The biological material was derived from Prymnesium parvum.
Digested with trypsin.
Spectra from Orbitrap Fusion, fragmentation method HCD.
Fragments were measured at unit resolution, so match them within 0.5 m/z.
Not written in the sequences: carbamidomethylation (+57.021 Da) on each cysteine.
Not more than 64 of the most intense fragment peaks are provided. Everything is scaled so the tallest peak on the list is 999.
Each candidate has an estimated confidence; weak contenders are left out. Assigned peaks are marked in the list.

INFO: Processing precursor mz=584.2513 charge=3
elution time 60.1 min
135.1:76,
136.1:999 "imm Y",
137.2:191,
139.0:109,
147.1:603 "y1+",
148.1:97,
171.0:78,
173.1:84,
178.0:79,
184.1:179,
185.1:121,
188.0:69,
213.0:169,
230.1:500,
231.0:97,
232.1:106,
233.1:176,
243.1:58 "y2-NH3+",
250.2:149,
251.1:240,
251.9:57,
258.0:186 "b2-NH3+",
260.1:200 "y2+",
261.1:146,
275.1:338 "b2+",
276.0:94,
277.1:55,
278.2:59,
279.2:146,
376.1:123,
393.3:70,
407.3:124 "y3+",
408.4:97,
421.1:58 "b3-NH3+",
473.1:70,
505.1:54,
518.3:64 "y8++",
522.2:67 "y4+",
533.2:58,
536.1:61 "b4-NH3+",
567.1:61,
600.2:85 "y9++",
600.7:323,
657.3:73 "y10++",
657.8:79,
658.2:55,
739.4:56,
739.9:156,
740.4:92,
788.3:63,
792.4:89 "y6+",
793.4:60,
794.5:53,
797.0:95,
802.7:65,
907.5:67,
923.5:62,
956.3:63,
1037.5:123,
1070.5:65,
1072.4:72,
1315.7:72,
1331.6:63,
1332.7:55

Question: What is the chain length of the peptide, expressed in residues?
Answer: Peptide length = 13 residues.

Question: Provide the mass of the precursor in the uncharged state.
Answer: Evaluating 3 × (m/z − 1.00728) gives 1749.732 Da.

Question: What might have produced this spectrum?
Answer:
  CNYDYNENRDFLK - high, 99%

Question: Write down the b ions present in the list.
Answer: b2.

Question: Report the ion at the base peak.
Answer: That's imm Y at m/z 136.1, in other words the immonium ion of tyrosine.